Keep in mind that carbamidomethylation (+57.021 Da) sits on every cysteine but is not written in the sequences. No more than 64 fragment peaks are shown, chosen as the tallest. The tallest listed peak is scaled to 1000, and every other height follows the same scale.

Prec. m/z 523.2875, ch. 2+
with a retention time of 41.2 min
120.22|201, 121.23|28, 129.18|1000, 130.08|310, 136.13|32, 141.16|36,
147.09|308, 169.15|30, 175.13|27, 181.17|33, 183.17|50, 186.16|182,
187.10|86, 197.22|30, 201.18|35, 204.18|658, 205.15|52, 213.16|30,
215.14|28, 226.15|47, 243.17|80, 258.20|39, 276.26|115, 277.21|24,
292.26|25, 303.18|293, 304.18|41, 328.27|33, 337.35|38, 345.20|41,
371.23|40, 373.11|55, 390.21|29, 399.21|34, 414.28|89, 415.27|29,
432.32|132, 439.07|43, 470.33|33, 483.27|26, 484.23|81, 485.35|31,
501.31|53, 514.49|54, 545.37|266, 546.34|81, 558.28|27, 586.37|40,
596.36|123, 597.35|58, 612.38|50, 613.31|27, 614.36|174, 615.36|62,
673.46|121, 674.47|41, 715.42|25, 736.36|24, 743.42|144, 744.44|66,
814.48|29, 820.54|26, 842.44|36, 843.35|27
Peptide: [-17.0265]-QNFKLEVGK (almost certain)
Molecular formula: C48H76N12O14 | Monoisotopic mass: 1044.5604 Da | Explained intensity: 73% | Bonds covered: 7 of 8 | Order not fixed by the main ion series: Q1-N2
Fragment annotation: 120.22 F immonium, 129.18 y1-H2O, 147.09 y1, 186.16 y2-H2O, 204.18 y2, 226.15 b2, 303.18 y3, 345.20 a3, 373.11 b3, 414.28 y4-H2O, 432.32 y4, 483.27 b4-H2O, 484.23 b4-NH3, 485.35 b4-NH3 M+1, 501.31 b4, 545.37 y5, 546.34 y5 M+1, 586.37 a5, 596.36 b5-H2O, 614.36 b5, 615.36 b5 M+1, 673.46 y6, 674.47 y6 M+1, 715.42 a6, 743.42 b6, 744.44 b6 M+1, 814.48 a7, 820.54 y7, 842.44 b7

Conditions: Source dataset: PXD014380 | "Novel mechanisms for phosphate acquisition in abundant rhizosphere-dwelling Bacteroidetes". The sample analysed here came from Flavobacterium sp. 316. Sample details: strain: DSM2064 (UW101); treatment: phosphate deplete; dose: 50 µM KH2PO4; medium: Minimal A medium with glucose. The proteins had been digested by trypsin. Instrument for these spectra: Orbitrap Fusion ETD. Fragment m/z values are accurate only to about 0.5.